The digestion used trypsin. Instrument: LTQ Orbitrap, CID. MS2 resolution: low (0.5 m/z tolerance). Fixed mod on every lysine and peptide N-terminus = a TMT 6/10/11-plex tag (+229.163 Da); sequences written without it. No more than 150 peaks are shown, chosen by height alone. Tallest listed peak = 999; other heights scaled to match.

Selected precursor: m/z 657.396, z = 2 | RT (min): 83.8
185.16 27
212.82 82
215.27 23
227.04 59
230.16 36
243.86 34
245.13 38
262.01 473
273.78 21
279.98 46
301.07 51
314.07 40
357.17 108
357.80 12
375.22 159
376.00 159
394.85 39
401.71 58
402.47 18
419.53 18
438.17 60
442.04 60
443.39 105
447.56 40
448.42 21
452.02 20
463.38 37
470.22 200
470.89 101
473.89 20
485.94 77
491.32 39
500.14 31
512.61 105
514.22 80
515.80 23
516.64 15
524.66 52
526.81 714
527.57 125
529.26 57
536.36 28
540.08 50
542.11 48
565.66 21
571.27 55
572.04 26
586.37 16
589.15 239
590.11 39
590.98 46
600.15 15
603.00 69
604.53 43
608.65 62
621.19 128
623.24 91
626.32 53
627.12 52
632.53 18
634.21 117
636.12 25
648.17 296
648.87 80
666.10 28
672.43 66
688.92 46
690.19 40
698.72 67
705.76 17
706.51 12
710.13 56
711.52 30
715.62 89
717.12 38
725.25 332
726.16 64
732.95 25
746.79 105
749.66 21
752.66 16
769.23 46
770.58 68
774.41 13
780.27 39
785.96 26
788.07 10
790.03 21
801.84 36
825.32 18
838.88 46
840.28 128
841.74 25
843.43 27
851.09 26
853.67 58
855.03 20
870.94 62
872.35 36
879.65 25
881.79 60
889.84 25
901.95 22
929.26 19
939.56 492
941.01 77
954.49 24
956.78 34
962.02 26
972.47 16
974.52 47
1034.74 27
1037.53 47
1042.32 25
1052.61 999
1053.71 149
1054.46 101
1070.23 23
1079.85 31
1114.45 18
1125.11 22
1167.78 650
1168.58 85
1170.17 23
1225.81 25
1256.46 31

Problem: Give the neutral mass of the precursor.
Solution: Multiplying (m/z − 1.00728) by 2 gives a neutral mass of 1312.777 Da.

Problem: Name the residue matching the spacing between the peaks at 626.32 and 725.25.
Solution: gap=98.93; residue=valine (V); residue mass=99.07

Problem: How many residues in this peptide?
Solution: A total of 10 residues.

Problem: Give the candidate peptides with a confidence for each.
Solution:
* LVAIVDVIDQ (99%)

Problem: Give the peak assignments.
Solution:
1052.61  b8
1167.78  b9
939.56  b7
262.01  y2
725.25  b5
648.17  parent-H2O 2+
589.15  y5
375.22  y3
1053.71  b8 iso1
840.28  b6
357.17  y3-H2O
726.16  b5 iso1
571.27  y5-H2O
626.32  b4
590.11  y5 iso1
872.35  y8

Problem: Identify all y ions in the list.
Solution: y2, y3, y5 and y8.